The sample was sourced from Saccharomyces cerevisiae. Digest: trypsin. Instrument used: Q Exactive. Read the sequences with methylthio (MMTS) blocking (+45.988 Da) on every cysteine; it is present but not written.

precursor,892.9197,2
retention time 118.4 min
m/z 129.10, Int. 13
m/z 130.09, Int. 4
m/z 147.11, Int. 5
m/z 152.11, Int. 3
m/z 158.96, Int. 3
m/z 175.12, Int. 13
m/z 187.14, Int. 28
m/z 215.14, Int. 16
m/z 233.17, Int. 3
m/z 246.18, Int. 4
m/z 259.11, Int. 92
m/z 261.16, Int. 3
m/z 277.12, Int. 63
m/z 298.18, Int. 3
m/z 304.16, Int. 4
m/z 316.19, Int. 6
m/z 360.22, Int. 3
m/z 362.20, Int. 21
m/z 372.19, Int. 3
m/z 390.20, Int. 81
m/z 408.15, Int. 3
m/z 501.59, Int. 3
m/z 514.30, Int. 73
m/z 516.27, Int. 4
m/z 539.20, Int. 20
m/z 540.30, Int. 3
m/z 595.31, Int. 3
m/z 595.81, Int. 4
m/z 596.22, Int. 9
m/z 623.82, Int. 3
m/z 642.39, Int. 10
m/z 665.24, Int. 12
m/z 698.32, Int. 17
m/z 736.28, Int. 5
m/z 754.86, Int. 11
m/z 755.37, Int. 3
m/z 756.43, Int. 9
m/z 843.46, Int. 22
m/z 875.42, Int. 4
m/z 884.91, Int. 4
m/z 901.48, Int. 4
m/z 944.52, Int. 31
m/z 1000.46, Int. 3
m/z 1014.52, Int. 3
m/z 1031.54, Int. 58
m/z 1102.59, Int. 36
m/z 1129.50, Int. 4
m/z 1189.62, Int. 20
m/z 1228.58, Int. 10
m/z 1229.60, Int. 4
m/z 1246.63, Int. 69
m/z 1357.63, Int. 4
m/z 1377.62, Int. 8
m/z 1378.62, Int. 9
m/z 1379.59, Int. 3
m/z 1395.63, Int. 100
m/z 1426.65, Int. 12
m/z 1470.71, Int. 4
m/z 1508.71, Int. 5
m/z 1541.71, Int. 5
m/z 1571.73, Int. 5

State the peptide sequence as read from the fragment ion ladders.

From precursor m/z 892.9197 and charge 2+, the neutral mass comes to 1783.825 Da.

From a start of water plus a proton (19.018), the y ions read from the C-terminal end:
y1 175.12: +156.10 = R
y2 304.16: +129.04 = E
y4 514.30: +210.14 = a mass that would fit L/I + P
y5 642.39: +128.09 = K
y6 756.43: +114.04 = N
y7 843.46: +87.03 = S
y8 944.52: +101.06 = T
y9 1031.54: +87.02 = S
y10 1102.59: +71.05 = A
y11 1189.62: +87.03 = S
y12 1246.63: +57.01 = G
y13 1395.63: +149.00 = C(+45.99)
y14 1508.71: +113.08 = L/I
Between the last y ion and the whole peptide (MH+): 276.12 = a mass that would fit E + F

Beginning at a proton (1.007), read the b ions from the N-terminus:
b2 277.12: +276.11 = a mass that would fit E + F
b3 390.20: +113.08 = L/I
b4 539.20: +149.00 = C(+45.99)
b5 596.22: +57.02 = G

Combined: <276.11>LCGSASTSNK<210.14>ER. These steps give only the mass of each gap. I and L are not distinguished.

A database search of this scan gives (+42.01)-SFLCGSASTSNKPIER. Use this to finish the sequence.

- (+42.01)-SF: calculated 276.111, observed 276.11
- PI: calculated 210.137, observed 210.14
Peptide mass: 1783.823 Da (calculated).

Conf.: 99%
Peak labels: 175.12 -> y1, 233.17 -> int FL-CO, 259.11 -> b2-H2O, 261.16 -> int FL, 277.12 -> b2, 304.16 -> y2, 362.20 -> a3, 372.19 -> b3-H2O, 390.20 -> b3, 514.30 -> y4, 539.20 -> b4, 595.31 -> y11 2+, 595.81 -> y11 2+ iso1, 596.22 -> b5, 623.82 -> y12 2+, 642.39 -> y5, 665.24 -> b6-H2O, 698.32 -> y13 2+, 736.28 -> b7-H2O, 754.86 -> y14 2+, 756.43 -> y6, 843.46 -> y7, 944.52 -> y8, 1014.52 -> y9-NH3, 1031.54 -> y9, 1102.59 -> y10, 1189.62 -> y11, 1229.60 -> y12-NH3, 1246.63 -> y12, 1377.62 -> y13-H2O, 1378.62 -> y13-NH3, 1395.63 -> y13, 1508.71 -> y14